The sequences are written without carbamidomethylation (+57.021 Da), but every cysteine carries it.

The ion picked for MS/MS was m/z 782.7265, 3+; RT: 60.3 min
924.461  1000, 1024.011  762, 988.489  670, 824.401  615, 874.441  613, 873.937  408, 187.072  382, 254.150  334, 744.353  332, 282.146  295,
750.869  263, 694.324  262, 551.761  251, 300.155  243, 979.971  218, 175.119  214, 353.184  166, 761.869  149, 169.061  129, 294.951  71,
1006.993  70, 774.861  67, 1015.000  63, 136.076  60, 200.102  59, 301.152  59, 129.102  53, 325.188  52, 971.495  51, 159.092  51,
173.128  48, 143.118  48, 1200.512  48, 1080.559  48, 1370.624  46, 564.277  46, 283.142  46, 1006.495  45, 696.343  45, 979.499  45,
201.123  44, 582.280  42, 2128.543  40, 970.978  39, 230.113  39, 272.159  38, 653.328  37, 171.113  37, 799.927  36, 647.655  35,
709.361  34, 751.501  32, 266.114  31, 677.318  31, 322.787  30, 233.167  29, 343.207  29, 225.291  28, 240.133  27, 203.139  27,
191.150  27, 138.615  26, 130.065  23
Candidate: EGIAQTVFLGLN[Deamidated]RSDYMFQR
Reliability: 0.98
Modified residues: deamidation on N12
Explained intensity: 82%
Cleavages seen: 11 of 19
From protein: Glutathione synthetase (GSS, P48637)
Protein's organism: Homo sapiens
Assignments: 136.076 Imm-Y, 143.118 internal GI-CO, 169.061 b2-H2O, 171.113 internal GI, 173.128 internal TV-CO, 175.119 y1, 187.072 b2, 200.102 internal AQ, 201.123 internal TV, 230.113 internal QT, 272.159 a3, 282.146 b3-H2O, 283.142 internal AQT-H2O, 300.155 b3, 301.152 internal AQT, 353.184 b4-H2O, 551.761 y8(2+), 694.324 y11(2+), 744.353 y5, 750.869 y12(2+), 824.401 y13(2+), 873.937 y14(2+), 874.441 b16-H2O(2+), 924.461 y15(2+), 979.499 y16-H2O(2+), 979.971 y16-NH3(2+), 988.489 y16(2+), 1015.000 y17-H2O(2+), 1024.011 y17(2+), 1080.559 y18(2+), 1200.512 y9-NH3, 1370.624 y11-NH3

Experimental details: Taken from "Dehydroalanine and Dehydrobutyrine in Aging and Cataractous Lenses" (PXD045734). The sample derives from Homo sapiens. The sample: material: lens fiber cells; extract: urea-insoluble fraction; lens region: cortex. Peptides were generated by digestion with trypsin. MS2 spectra: HCD, acquired on Q Exactive.